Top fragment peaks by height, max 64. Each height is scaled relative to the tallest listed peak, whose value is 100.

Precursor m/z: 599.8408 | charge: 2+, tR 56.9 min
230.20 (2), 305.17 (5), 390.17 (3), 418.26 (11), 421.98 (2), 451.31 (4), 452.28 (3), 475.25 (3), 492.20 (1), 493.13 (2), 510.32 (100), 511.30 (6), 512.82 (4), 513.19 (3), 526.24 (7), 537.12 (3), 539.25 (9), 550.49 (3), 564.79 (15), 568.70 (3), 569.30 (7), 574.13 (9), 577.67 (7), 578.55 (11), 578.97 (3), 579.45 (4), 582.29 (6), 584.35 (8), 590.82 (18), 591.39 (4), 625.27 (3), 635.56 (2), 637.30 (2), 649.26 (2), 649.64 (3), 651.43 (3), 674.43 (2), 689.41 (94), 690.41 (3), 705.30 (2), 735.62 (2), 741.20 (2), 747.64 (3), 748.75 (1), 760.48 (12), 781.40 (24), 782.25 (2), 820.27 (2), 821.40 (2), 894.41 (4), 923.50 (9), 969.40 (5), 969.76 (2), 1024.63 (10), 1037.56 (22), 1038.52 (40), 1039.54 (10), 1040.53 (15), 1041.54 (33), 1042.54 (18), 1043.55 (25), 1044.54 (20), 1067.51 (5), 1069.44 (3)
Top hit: (tmtpro)-LGVDAYTR, near certain
Formula: C47[13C]7H88N12[15N]2O16
Calculated mass: 1197.6678 Da
Precursor mass error: -0.7 ppm
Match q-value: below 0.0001
Source protein: Heme oxygenase (KY5_2267, A0A291Q719)
Residues whose order the peaks leave open: none
Ion assignments: b1 418.26; b2 475.25; y4 510.32; y4 M+1 511.30; precursor-H2O 2+ 590.82; y5 625.27; b4 689.41; b4 M+1 690.41; b5 760.48; y7 781.40; y7 M+1 782.25; b6 923.50; b7 1024.63

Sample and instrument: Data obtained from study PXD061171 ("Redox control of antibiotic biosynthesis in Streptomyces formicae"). The sample analysed here came from Streptomyces formicae. Sample conditions: material: whole-cell biomass; medium: SFM agar; time: 5 days growth. Digest: trypsin. Spectra from Orbitrap Eclipse, fragmentation method CID. Fragment masses are of low resolution, good to about 0.5 m/z.